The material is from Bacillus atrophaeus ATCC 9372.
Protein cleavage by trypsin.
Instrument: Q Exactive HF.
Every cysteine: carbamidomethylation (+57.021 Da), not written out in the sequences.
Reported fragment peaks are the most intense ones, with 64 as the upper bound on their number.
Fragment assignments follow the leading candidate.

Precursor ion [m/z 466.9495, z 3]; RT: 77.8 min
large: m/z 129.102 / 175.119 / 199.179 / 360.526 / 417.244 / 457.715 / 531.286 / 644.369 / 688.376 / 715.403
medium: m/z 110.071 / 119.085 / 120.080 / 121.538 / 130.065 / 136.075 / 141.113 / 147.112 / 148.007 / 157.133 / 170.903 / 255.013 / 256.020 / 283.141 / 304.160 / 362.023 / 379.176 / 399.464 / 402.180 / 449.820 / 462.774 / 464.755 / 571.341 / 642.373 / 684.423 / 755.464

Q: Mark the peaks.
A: 175.119: y1; 304.160: y2; 417.244: y3; 462.774: y8-17^2; 531.286: y4; 571.341: b5; 644.369: y5; 684.423: b6; 715.403: y6; 755.464: b7

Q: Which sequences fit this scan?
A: TKEVIIAINLER 0.98